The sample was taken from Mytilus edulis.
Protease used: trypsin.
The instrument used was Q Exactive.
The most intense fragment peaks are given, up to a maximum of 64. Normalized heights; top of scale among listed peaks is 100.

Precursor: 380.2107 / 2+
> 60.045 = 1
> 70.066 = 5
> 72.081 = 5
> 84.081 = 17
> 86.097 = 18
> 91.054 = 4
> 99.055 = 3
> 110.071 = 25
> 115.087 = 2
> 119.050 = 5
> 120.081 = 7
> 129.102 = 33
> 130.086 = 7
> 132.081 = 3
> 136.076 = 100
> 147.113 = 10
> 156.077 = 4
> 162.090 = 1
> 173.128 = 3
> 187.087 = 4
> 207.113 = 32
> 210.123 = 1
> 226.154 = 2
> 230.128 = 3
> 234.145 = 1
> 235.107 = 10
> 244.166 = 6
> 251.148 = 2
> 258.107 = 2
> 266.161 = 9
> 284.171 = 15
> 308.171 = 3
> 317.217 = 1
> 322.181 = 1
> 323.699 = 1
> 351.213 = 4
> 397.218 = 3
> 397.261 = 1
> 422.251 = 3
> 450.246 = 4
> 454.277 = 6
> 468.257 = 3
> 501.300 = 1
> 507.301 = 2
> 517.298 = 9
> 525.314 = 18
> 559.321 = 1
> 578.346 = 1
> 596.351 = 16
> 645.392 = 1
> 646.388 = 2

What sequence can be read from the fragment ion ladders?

The precursor's neutral mass is 758.407 Da, given m/z 380.2107 and charge 2+.

y ions read from the C-terminal end; the starting point is water plus a proton (19.018):
y1 147.113: +128.095 = K
y2 284.171: +137.058 = H
y4 454.277: +170.106 = a gap that fits A + V, or G + L/I (order open)
y5 525.314: +71.037 = A
y6 596.351: +71.037 = A
Step from the last y ion to MH+: 163.06 = Y

Sequence with mass gaps: YAA<gap 170.106>HK.

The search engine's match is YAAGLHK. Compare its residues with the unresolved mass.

- GL: calculated 170.106, observed 170.106
Its calculated mass is 758.408 Da, and the precursor gives 758.407.

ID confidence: 99%
Matched peaks: 84.081 Imm-K-NH3 | 86.097 Imm-L/I | 110.071 Imm-H | 129.102 y1-H2O | 130.086 y1-NH3 | 136.076 Imm-Y | 147.113 y1 | 207.113 a2 | 235.107 b2 | 251.148 int LH | 266.161 y2-H2O | 284.171 y2 | 308.171 int GLH | 454.277 y4 | 525.314 y5 | 596.351 y6